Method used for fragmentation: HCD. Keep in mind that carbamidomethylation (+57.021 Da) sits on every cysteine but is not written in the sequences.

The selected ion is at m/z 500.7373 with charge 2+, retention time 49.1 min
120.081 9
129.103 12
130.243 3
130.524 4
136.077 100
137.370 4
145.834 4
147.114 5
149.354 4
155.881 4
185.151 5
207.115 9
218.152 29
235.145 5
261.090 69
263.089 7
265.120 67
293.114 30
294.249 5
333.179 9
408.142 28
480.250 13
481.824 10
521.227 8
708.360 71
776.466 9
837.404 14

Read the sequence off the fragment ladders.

The precursor has m/z 500.7373 and charge 2+, which gives a neutral mass of 999.460 Da.

From the C-terminus, the y series, with water plus one proton (19.018) as its origin:
y1 147.114: +128.096 = K
y2 218.152: +71.038 = A
y3 333.179: +115.027 = D
y4 480.250: +147.071 = F
y6 708.360: +228.110 = perhaps D + L/I, or E + V, or M + P (order unknown)
y7 837.404: +129.044 = E
Subtract the last y ion from the whole peptide (MH+): 163.06 = Y

b series read N-terminus first; origin at a proton (1.007):
b2 293.114: +292.107 = perhaps E + Y (order unknown)
b3 408.142: +115.028 = D
b4 521.227: +113.085 = L/I

Match = YEDIFDAK, mass (calc.) = 999.455 Da. Telling L from I takes more than these masses.

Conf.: 99%
Ion assignments: 136.077 is immonium Y | 708.360 is y6 | 265.120 is a2 | 293.114 is b2 | 218.152 is y2 | 408.142 is b3 | 837.404 is y7 | 480.250 is y4 | 129.103 is y1-18 | 333.179 is y3 | 120.081 is immonium F | 521.227 is b4 | 147.114 is y1